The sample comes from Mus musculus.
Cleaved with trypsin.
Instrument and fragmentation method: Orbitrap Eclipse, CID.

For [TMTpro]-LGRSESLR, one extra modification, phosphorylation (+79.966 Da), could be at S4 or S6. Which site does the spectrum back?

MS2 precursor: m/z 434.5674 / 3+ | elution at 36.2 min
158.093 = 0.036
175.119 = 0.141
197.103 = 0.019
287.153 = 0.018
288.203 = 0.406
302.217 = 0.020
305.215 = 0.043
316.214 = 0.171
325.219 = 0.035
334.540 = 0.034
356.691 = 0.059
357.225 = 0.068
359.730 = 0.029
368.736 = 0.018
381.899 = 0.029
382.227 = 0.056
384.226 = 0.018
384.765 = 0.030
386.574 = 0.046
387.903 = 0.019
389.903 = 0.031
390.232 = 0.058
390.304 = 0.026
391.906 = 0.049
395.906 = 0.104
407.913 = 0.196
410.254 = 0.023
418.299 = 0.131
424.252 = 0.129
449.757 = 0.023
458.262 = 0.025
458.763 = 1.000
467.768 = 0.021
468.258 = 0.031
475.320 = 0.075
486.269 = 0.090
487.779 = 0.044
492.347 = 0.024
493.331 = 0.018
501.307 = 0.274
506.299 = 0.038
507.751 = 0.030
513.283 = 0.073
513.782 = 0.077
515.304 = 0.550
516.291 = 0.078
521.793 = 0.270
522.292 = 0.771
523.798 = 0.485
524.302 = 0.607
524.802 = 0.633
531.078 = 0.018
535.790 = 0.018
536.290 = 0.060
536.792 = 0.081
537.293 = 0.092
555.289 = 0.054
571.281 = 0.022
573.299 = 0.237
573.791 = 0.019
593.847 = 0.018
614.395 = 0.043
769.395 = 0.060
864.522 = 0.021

The modified site is S6, giving [TMTpro]-LGRSES[Phospho]LR. Looking at b4++ at 359.730 and b5++ at 424.252, the match is with S6, not with S4.

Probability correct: 0.99
Assignments: 175.119 (y1) | 288.203 (y2) | 418.299 (b1) | 475.320 (b2) | 316.214 (b3++) | 359.730 (b4++) | 424.252 (b5++) | 507.751 (b6++) | 158.093 (y1-NH3) | 357.225 (y3-H3PO4) | 486.269 (y4-H3PO4) | 573.299 (y5-H3PO4) | 287.153 (y5-H3PO4++) | 614.395 (b3-NH3) | 458.763 (b6-H3PO4++) | 515.304 (b7-H3PO4++) | 555.289 (b7-H2O++) | 390.304 (a1) | 305.215 (intact tag)